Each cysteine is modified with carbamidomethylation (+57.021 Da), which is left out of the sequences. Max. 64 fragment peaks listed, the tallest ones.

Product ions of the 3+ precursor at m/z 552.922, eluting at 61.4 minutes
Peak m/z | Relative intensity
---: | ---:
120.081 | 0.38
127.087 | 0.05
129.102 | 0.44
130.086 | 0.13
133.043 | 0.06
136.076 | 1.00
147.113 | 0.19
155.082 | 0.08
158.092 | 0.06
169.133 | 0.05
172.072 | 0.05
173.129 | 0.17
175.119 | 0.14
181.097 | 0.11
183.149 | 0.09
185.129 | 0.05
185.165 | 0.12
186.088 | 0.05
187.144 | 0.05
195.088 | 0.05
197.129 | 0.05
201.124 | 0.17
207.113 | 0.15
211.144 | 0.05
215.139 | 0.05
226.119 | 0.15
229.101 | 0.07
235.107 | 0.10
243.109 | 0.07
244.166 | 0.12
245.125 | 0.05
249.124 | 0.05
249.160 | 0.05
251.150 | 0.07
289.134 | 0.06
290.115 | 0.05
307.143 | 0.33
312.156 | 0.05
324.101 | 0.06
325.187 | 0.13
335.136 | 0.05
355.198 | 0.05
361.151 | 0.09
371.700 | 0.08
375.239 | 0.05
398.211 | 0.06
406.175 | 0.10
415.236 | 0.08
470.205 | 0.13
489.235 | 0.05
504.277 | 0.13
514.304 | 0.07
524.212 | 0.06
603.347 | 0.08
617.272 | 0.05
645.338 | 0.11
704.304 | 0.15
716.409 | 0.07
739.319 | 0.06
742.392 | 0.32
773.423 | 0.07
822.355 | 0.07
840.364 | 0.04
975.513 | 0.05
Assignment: N[Deamidated]GMLHGQTISFYCK
Estimated probability: 0.65
Other contenders: NGMLHGQ[Deamidated]TISFYCK, 0.15
Positional isomers that this scan does not fully resolve.
Precursor neutral mass: 1655.744 Da
Assignments, taking the likeliest candidate: 147.11 (y1), 307.14 (y2), 470.21 (y3), 617.27 (y4), 704.30 (y5), 739.32 (b7), 840.36 (b8), 129.10 (y1-H2O), 130.09 (y1-NH3), 289.13 (y2-H2O), 290.12 (y2-NH3), 361.15 (b7-H2O^2), 822.36 (b8-H2O), 120.08 (Imm-F), 133.04 (Imm-C(cam)), 136.08 (Imm-Y)

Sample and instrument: Proteins were cut into peptides with trypsin. Which instrument? Q Exactive.